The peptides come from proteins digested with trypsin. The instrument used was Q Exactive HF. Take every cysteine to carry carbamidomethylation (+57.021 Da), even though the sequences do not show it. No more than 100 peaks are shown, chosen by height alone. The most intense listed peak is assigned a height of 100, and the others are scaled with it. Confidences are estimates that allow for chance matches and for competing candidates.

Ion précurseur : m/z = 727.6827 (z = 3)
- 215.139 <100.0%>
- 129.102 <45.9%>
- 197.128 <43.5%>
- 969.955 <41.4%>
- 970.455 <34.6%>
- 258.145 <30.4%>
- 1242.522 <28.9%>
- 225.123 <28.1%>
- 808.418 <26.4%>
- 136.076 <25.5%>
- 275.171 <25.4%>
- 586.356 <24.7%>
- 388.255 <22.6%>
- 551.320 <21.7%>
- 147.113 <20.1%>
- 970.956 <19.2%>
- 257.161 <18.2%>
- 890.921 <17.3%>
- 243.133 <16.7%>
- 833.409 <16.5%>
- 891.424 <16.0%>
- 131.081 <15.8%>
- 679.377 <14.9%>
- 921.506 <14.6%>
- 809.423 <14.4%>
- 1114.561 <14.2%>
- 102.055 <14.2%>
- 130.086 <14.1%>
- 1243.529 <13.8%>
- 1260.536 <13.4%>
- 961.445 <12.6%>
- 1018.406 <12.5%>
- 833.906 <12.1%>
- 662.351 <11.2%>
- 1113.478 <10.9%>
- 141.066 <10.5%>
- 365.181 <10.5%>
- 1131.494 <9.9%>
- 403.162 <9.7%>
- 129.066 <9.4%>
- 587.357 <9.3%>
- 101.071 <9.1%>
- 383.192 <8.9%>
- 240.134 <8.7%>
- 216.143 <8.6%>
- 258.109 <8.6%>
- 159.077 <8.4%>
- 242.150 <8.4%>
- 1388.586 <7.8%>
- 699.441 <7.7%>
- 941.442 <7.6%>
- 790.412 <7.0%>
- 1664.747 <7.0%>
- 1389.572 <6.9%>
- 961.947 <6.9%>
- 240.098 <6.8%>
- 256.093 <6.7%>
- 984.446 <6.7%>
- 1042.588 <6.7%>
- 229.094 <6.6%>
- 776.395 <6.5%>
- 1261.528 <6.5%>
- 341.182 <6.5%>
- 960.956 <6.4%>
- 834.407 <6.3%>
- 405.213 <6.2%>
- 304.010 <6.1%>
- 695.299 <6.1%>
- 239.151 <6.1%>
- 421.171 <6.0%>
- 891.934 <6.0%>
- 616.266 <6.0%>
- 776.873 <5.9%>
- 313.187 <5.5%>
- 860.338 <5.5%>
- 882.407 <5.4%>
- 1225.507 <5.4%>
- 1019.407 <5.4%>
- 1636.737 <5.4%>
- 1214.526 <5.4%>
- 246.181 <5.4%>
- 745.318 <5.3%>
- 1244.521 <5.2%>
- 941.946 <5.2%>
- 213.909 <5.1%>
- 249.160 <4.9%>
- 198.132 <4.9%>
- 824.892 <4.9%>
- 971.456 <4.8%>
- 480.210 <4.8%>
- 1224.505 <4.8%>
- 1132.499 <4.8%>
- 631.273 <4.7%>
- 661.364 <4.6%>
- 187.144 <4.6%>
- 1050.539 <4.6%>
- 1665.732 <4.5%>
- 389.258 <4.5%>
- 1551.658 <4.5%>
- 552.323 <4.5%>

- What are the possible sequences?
  ELGTDNTRDEEIEQYLQK (0.99)

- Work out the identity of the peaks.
  imm. Q = 101.071, a1 = 102.055, y1-18 = 129.102, y1-17 = 130.086, int. GT-28 = 131.081, imm. Y = 136.076, int. GT-18 = 141.066, y1 = 147.113, int. GT = 159.077, a2 = 215.139, a2 M+1 = 216.143, b2-18 = 225.123, int. EQ-18 = 240.098, int. LQ = 242.150, b2 = 243.133, y2-18 = 257.161, int. EQ = 258.109, y2-17 = 258.145, y2 = 275.171, b4-18 = 383.192, y3 = 388.255, y3 M+1 = 389.258, int. EQY-18 = 403.162, int. QYL = 405.213, int. EQY = 421.171, y4 = 551.320, y4 M+1 = 552.323, y5-17 = 662.351, y5 = 679.377, y12^2+ = 776.395, y6-18 = 790.412, y6 = 808.418, y6 M+1 = 809.423, y13-17^2+ = 824.892, y13^2+ = 833.409, y13^2+ M+1 = 833.906, y13^2+ M+2 = 834.407, y14-17^2+ = 882.407, y14^2+ = 890.921, y14^2+ M+1 = 891.424, y7 = 921.506, y15^2+ = 941.442, y15^2+ M+1 = 941.946, y16-18^2+ = 960.956, y16-17^2+ = 961.445, y16-17^2+ M+1 = 961.947, y16^2+ = 969.955, y16^2+ M+1 = 970.455, y16^2+ M+2 = 970.956, y16^2+ M+3 = 971.456, b9-18 = 984.446, y8 = 1050.539, b10-18 = 1113.478, b10 = 1131.494, b10 M+1 = 1132.499, b11-18 = 1242.522, b11-18 M+1 = 1243.529, b11 = 1260.536, b11 M+1 = 1261.528

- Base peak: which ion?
  m/z 215.139 = a2; the first 2 residues (EL), charge 1+, minus CO.